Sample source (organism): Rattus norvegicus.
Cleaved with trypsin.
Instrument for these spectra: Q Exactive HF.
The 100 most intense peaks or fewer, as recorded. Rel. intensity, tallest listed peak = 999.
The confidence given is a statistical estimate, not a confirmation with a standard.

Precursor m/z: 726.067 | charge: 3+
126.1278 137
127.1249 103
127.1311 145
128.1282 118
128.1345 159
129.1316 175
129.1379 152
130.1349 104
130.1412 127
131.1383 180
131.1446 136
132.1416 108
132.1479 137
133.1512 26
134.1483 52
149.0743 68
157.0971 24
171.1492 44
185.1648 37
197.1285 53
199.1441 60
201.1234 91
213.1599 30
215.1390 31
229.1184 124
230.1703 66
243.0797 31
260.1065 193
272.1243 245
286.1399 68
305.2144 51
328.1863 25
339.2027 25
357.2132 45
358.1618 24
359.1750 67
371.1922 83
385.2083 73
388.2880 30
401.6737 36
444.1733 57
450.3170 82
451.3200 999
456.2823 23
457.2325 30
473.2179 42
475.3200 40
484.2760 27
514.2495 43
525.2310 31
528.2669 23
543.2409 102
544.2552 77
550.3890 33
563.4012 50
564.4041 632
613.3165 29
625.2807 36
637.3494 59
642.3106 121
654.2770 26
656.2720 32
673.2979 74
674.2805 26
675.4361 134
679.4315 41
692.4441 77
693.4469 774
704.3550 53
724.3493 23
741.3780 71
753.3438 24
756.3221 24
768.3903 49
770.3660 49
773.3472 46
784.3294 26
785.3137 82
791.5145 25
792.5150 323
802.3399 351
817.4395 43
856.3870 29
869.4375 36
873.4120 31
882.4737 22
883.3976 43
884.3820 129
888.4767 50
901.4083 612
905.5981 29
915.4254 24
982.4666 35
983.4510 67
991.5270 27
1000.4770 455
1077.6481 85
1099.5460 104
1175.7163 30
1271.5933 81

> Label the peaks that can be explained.
451.3200 y(1) | 564.4041 y(2) | 693.4469 y(3) | 792.5150 y(4) | 905.5981 y(5) | 1077.6481 y(7) | 260.1065 b(2) | 359.1750 b(3) | 473.2179 b(4) | 544.2552 b(5) | 673.2979 b(6) | 802.3399 b(7) | 901.4083 b(8) | 1000.4770 b(9) | 1099.5460 b(10) | 1271.5933 b(12) | 675.4361 y(3)-H2O | 243.0797 b(2)-NH3 | 656.2720 b(6)-NH3 | 784.3294 b(7)-H2O | 785.3137 b(7)-NH3 | 883.3976 b(8)-H2O | 884.3820 b(8)-NH3 | 982.4666 b(9)-H2O | 983.4510 b(9)-NH3 | 873.4120 a(8) | 157.0971 internal VG | 171.1492 internal VV-CO | 185.1648 internal LV-CO | 199.1441 internal VV | 201.1234 internal EV-CO | 213.1599 internal LV | 229.1184 internal EV | 272.1243 internal VGD | 286.1399 internal GDL | 328.1863 internal EVV | 358.1618 internal EEV | 371.1922 internal VVGD | 385.2083 internal VGDL | 444.1733 internal NAEE | 457.2325 internal EEVV | 305.2144 intact tag | 126.1278 tag reporter | 127.1249 tag reporter | 127.1311 tag reporter | 128.1282 tag reporter | 128.1345 tag reporter | 129.1316 tag reporter | 129.1379 tag reporter | 130.1349 tag reporter | 130.1412 tag reporter | 131.1383 tag reporter | 131.1446 tag reporter | 132.1416 tag reporter | 132.1479 tag reporter | 133.1512 tag reporter | 134.1483 tag reporter

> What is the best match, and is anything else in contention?
1) MQVNAEEVVVGDLVEIK[+304.2071]	high, 99%

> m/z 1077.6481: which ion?
m/z 1077.6481 represents y(7), namely the last 7 residues (GDLVEIK), charge 1+.

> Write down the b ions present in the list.
b2, b3, b4, b5, b6, b7, b8, b9, b10 and b12.

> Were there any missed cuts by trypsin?
Missed cleavages: none.

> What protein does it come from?
Sodium/potassium-transporting ATPase subunit alpha-3 (Atp1a3, P06687), residues 168 to 184.